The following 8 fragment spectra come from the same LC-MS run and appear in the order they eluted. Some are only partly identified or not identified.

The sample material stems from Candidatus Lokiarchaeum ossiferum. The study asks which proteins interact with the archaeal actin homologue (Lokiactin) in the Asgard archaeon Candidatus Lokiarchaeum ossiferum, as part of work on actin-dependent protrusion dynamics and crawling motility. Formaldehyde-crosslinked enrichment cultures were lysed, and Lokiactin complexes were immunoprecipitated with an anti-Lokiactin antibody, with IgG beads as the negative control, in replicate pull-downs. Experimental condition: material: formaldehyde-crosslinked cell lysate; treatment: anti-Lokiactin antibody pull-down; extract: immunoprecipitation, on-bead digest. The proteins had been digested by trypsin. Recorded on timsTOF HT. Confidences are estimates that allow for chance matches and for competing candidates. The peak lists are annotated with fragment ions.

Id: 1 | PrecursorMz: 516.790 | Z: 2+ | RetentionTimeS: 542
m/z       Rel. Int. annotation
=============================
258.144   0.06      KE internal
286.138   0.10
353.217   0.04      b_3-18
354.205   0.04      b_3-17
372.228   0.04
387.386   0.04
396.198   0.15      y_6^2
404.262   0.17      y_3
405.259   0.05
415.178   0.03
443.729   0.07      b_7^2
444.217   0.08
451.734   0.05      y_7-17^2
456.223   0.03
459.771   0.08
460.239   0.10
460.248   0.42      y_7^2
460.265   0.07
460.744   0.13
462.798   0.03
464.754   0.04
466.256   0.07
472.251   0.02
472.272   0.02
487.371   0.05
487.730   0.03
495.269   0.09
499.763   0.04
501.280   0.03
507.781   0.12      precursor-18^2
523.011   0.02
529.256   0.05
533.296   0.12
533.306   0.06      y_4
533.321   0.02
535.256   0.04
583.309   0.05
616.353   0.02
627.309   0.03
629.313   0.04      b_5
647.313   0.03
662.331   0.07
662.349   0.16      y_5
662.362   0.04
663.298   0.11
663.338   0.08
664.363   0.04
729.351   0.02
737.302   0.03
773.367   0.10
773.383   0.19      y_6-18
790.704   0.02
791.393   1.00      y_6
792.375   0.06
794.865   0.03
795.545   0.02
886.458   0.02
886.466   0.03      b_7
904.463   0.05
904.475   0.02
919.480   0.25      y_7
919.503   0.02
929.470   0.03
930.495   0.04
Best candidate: LKEEETRK - 0.95
PTMs: none | Intensity explained: 55%

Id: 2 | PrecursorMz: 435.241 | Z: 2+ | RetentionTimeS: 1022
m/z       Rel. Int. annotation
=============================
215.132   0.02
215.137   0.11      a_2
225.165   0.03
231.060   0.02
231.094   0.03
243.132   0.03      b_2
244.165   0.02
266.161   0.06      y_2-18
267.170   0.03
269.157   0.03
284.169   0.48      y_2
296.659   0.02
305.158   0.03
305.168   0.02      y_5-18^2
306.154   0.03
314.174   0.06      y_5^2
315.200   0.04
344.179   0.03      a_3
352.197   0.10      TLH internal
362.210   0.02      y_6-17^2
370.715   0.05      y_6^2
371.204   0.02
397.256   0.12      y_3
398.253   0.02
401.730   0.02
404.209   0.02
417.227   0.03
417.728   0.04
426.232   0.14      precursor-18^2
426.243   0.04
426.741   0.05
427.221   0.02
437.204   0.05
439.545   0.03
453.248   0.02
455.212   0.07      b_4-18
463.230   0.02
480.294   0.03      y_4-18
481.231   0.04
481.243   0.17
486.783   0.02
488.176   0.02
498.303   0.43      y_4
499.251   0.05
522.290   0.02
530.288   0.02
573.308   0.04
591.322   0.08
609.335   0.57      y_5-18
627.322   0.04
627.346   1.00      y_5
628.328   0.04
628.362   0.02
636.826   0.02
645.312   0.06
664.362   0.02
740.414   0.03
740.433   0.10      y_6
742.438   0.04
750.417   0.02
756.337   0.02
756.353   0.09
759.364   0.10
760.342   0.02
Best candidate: EIETLHK - 0.85
PTMs: none | Intensity explained: 67%

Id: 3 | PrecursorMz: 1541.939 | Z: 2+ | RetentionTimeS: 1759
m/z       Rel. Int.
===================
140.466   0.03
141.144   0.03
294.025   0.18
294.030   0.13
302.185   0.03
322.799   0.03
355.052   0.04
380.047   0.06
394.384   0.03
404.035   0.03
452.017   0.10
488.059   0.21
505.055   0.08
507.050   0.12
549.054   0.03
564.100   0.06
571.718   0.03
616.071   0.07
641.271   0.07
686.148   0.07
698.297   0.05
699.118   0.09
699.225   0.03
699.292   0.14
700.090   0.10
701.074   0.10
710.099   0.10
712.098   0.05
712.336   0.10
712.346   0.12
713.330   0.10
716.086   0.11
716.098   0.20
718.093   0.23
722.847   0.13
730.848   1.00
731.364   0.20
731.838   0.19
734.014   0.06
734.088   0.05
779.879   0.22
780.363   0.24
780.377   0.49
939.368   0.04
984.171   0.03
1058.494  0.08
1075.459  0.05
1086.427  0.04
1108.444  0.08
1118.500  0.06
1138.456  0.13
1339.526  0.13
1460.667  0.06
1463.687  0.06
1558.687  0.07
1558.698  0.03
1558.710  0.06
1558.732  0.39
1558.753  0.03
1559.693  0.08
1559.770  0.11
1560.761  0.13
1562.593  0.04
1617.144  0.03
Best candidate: none found

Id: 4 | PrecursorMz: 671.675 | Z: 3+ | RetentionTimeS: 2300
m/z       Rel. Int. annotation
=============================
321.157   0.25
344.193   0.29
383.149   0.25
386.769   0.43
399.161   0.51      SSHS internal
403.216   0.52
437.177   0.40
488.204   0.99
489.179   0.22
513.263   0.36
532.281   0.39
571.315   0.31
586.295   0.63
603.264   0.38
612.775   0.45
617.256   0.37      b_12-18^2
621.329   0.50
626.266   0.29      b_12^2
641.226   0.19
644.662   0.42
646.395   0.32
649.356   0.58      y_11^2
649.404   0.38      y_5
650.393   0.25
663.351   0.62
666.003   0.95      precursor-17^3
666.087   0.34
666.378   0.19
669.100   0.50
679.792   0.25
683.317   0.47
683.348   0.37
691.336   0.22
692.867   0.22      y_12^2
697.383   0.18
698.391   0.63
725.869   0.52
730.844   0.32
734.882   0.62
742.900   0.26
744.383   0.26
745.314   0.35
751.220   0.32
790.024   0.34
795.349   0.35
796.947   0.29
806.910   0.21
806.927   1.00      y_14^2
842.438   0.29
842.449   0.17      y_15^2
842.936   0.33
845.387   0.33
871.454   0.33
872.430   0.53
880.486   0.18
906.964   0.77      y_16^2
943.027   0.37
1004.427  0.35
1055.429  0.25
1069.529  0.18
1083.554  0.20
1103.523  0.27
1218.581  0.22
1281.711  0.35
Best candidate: EAEAEVSSHSSHILIFTR - 0.85
PTMs: none | Intensity explained: 21%

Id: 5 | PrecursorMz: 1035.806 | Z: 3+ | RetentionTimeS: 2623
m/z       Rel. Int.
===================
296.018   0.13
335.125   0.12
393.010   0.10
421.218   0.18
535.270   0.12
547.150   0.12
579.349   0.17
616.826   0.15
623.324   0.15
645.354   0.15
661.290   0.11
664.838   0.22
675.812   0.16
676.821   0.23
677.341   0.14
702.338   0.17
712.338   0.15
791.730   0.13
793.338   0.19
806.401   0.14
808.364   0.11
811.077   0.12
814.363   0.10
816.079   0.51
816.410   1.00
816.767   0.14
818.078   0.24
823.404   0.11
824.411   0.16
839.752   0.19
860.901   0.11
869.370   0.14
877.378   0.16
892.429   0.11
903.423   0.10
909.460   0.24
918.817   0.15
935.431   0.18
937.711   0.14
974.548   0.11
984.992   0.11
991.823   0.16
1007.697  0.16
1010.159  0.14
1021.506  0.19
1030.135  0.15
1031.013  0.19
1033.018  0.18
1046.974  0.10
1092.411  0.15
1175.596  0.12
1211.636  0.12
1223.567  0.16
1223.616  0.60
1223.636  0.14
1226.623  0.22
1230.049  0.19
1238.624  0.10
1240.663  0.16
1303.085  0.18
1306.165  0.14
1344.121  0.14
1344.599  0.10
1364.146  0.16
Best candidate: unidentified

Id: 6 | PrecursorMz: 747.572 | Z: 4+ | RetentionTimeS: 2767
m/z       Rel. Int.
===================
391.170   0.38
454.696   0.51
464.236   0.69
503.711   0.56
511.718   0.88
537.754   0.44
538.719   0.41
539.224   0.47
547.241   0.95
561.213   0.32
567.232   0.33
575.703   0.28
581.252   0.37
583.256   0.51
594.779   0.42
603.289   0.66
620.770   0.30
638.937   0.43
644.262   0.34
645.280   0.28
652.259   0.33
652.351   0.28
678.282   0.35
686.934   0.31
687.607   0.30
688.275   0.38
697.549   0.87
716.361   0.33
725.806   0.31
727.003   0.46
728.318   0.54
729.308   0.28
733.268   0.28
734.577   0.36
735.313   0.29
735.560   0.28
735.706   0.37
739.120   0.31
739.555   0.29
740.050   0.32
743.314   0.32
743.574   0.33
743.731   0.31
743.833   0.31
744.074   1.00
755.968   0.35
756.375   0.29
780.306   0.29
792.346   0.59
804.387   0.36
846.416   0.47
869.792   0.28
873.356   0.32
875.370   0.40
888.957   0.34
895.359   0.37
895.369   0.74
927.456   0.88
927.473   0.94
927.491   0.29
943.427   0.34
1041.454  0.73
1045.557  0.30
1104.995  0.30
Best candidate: no confident match

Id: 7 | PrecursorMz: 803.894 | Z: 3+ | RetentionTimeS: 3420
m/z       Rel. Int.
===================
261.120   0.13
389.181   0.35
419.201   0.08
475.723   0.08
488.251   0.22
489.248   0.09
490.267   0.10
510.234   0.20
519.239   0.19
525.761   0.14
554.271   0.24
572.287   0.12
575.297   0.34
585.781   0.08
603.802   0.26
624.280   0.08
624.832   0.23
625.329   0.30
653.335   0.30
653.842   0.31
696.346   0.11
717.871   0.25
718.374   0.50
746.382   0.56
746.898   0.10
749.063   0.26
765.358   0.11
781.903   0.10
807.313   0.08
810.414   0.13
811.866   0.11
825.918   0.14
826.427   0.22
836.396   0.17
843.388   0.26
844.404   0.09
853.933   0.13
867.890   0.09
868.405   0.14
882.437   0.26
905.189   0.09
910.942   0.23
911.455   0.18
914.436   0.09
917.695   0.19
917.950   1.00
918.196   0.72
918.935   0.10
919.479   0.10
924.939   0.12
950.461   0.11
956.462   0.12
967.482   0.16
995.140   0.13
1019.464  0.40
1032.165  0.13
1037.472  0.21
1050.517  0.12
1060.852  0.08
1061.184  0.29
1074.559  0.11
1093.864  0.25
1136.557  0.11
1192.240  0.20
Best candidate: none found

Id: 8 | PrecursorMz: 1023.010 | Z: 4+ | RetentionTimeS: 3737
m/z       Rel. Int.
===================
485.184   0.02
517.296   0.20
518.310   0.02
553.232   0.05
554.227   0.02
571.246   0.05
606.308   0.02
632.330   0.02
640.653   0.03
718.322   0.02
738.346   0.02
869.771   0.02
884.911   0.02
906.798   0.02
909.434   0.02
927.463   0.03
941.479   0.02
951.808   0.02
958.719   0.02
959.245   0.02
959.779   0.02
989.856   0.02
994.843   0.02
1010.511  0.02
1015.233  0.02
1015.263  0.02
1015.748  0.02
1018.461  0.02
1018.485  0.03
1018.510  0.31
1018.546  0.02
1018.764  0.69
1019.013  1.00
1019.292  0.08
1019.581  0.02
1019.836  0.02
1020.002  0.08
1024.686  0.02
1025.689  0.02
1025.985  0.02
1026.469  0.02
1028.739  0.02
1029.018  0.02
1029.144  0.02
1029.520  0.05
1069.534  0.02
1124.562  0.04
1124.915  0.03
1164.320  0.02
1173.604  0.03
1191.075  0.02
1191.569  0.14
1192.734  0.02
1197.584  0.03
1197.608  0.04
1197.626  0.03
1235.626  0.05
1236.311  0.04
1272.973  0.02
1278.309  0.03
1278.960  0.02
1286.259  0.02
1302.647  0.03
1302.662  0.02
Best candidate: no reliable match